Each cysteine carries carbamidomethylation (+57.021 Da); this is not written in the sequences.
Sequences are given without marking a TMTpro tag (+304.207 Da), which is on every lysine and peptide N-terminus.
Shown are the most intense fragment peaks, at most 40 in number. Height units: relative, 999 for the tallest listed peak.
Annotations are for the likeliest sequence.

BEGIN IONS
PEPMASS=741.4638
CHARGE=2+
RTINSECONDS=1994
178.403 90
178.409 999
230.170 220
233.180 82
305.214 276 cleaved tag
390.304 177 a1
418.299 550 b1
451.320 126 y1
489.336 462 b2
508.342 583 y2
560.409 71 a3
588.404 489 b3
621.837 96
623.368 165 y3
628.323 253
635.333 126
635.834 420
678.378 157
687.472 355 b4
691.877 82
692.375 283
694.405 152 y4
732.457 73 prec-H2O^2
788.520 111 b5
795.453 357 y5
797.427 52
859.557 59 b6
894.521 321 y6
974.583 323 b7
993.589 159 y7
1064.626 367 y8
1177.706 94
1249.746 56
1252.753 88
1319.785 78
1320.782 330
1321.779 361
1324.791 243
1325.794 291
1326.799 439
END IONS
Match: IAVVTADGK
Confidence in the match: 99%
Other contenders: none close
Modifications: only the fixed ones | Formula: C54[13C]14H118N12[15N]4O19 | Calculated monoisotopic mass: 1480.9110 Da | Precursor mass error: +1.4 ppm | Explained intensity: 52% | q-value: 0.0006 | Protein: Ribosome-recycling factor, mitochondrial (MRRF, Q96E11) | Observed mass: 1480.913 Da | Residues the ladder does not order: none

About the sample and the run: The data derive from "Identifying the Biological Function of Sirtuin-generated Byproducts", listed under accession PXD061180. Sample origin: Homo sapiens. Experimental condition: strain: HCT116; material: cell lysate; extract: soluble fraction after 48-58 °C heat gradient; multiplexed treatments: water control, O-acetyl-ADP-ribose, ADP-ribose, nicotinamide, NAD, AMP (1 mM each). Proteolysis was carried out with trypsin. Instrument: Orbitrap Fusion Lumos; fragmentation: HCD.